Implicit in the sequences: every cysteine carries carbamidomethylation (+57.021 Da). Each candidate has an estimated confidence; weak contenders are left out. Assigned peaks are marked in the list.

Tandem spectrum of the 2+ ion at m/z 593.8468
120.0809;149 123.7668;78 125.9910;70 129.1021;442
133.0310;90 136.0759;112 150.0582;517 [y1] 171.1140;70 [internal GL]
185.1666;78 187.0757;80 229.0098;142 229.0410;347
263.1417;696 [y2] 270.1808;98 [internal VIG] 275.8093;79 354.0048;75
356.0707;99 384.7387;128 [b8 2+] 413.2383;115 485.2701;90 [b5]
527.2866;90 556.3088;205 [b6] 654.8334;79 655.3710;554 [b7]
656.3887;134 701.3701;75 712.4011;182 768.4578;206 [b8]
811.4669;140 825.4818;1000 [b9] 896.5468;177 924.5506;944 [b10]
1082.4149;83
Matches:
1. KADGLAVIGVLM (confidence 0.99)
Elemental formula: C53H95N13O15S; Cleavages seen: 7 of 11; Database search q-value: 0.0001; Protein: Carbonic anhydrase 1 (CA1, P00915); Protein's organism: Homo sapiens; Residues whose order the peaks leave open: K1-L5

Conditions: Species of origin: Homo sapiens. Recorded for this sample: material: frontal cortex; clinical group: Alzheimer's disease. Cleaved with Lys-N. Measured on Orbitrap Eclipse (HCD).